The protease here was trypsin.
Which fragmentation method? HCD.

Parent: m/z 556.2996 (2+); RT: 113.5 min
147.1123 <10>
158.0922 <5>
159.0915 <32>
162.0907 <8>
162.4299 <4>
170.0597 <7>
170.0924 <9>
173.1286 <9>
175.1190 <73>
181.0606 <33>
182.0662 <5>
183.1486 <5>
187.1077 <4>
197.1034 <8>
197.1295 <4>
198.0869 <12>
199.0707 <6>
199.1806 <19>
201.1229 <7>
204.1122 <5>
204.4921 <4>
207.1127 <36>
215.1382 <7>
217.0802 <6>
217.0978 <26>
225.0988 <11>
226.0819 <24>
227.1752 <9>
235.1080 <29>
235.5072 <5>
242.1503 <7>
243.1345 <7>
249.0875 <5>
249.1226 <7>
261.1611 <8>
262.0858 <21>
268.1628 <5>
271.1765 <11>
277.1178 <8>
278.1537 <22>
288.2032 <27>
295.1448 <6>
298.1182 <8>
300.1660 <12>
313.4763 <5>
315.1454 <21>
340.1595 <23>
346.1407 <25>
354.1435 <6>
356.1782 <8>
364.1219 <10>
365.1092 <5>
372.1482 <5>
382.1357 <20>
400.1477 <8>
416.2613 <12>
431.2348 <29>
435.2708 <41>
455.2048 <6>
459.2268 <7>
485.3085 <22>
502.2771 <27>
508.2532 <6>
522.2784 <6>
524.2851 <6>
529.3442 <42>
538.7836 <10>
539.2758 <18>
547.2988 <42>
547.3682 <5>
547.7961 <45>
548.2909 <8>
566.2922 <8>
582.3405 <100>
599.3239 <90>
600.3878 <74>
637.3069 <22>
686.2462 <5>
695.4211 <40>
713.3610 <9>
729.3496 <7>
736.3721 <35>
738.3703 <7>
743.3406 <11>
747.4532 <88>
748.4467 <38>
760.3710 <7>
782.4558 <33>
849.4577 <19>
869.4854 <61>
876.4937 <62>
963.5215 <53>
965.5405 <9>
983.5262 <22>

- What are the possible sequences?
  1. QNSSLFFLR (secure, 99%)

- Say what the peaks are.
  582.3405 y4; 175.1190 y1; 869.4854 y7; 547.7961 parent-H2O++ 13C; 547.2988 parent-H2O++; 435.2708 y3; 695.4211 y5; 782.4558 y6; 288.2032 y2; 226.0819 b2-NH3; 983.5262 y8; 271.1765 y2-NH3; 225.0988 b2-H2O; 400.1477 b4-NH3; 158.0922 y1-NH3